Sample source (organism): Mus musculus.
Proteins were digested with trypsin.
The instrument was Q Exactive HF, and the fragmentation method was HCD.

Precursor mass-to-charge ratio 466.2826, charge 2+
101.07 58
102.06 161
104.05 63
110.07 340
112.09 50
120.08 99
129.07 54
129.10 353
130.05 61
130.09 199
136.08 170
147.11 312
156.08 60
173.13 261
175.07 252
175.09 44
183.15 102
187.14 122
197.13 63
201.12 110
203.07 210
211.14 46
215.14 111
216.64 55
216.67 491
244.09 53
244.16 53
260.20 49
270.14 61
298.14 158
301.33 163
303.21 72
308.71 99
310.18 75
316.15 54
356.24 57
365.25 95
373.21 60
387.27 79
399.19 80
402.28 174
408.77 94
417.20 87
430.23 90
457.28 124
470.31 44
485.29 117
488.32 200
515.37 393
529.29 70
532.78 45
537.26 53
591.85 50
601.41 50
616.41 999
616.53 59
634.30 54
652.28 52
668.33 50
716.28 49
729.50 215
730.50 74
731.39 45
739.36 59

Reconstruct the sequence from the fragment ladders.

In neutral form, the 2+ precursor at m/z 466.2826 has a mass of 930.551 Da.

Stepping through the y ions from the C-terminus, beginning from water plus a proton (19.018):
y1 147.11: +128.09 = K
y2 303.21: +156.10 = R
y3 402.28: +99.07 = V
y4 515.37: +113.09 = L/I
y5 616.41: +101.04 = T
y6 729.50: +113.09 = L/I
Whole peptide (MH+) minus the last y ion: 202.06 = a gap consistent with A + M, or C + V, or D + S

Starting from a proton (1.007), the b series reads from the N-terminus:
b2 203.07: +202.06 = a gap consistent with A + M, or C + V, or D + S
b3 316.15: +113.08 = L/I
b4 417.20: +101.05 = T

Putting the steps together: <gap 202.06>LTLVRK. This is not a full sequence. Any L could be I.

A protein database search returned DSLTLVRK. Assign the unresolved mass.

202.06 = DS (calculated 202.059)
Total: 930.550 Da calculated, 930.551 Da from the precursor.

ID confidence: confident, 99%
What each peak is: 112.09 -> immonium R-NH3 | 129.10 -> y1-H2O | 130.09 -> y1-NH3 | 147.11 -> y1 | 173.13 -> internal SL-CO | 175.07 -> a2 | 187.14 -> internal LT-CO | 197.13 -> internal LT-H2O | 201.12 -> internal SL | 203.07 -> b2 | 215.14 -> internal LT | 298.14 -> b3-H2O | 303.21 -> y2 | 308.71 -> y5²⁺ | 316.15 -> b3 | 365.25 -> y6²⁺ | 399.19 -> b4-H2O | 402.28 -> y3 | 408.77 -> y7²⁺ | 417.20 -> b4 | 470.31 -> internal TLVR | 515.37 -> y4 | 616.41 -> y5 | 729.50 -> y6